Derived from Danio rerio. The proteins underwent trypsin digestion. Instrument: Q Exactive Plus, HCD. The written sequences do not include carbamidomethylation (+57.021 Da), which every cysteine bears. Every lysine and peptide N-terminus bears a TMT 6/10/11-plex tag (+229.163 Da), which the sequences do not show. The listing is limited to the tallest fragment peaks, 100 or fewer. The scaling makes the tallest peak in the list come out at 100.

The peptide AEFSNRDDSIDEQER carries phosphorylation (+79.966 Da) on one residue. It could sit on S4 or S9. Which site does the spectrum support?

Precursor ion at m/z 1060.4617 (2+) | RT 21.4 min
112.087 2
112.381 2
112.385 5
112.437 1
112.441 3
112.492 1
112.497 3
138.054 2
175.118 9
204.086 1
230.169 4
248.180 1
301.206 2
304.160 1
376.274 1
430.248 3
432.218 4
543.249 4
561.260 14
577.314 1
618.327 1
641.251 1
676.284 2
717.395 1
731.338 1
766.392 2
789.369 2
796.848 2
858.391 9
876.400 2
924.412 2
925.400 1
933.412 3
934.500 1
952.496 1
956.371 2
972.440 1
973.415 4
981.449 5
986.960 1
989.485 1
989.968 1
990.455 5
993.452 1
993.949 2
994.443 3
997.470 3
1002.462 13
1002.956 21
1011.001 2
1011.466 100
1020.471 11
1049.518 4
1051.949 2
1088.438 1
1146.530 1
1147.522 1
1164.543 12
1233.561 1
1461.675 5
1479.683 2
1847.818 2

With the modification on S9 there is a fit to y7 at 956.371, b7 at 1049.518 and b8 at 1164.543; with it on S4 there is not. The peptide is AEFSNRDDS[Phospho]IDEQER, with the modification on S9.

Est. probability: 99%
Fragment annotation:
* 112.09 = imm(R-NH3)
* 175.12 = y1
* 230.17 = whole tag
* 301.21 = b1
* 304.16 = y2
* 430.25 = b2
* 432.22 = y3
* 543.25 = y4-H2O
* 561.26 = y4
* 577.31 = b3
* 676.28 = y5
* 731.34 = b11-H3PO4^2
* 789.37 = y6
* 796.85 = y13-H3PO4^2
* 858.39 = y7-H3PO4
* 924.41 = b14-H3PO4^2
* 956.37 = y7
* 1011.47 = precursor-H3PO4^2
* 1049.52 = b7
* 1051.95 = precursor-NH3^2
* 1088.44 = y9-H3PO4
* 1146.53 = b8-H2O
* 1147.52 = b8-NH3
* 1164.54 = b8
* 1233.56 = b9-H3PO4
* 1461.68 = b11-H3PO4
* 1847.82 = b14-H3PO4